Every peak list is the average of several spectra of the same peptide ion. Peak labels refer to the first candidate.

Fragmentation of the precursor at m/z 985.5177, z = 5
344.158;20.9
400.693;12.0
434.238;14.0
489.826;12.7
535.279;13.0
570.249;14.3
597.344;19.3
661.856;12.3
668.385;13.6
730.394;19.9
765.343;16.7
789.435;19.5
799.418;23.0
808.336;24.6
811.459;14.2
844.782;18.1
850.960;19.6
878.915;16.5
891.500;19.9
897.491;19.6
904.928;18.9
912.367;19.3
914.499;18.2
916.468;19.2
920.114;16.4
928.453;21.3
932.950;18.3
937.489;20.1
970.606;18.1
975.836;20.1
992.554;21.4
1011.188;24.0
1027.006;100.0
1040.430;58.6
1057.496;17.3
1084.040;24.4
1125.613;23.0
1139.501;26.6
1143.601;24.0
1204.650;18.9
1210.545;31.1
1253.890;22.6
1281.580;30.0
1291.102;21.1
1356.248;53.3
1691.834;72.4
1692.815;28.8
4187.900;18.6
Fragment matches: y4 = 434.238, y5 = 535.279, y7 = 765.343, y8 = 912.367, y9 = 1040.430, y10 = 1139.501, y10^2 = 570.249, y11 = 1210.545, y12 = 1281.580, y16 = 1691.834, y19^2 = 1027.006, b8 = 799.418, int. PMALAL = 597.344, y16 iso1 = 1692.815
Candidate: ALMPMALALN[+0.9840]VSPLTAVASFAAVSGLFILPTYPTLVAAVQM[+15.9949]DDTGTTR (prob. 0.60) / something unlisted (prob. 0.40)

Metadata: The specimen is from Escherichia coli. Fragmentation method: HCD.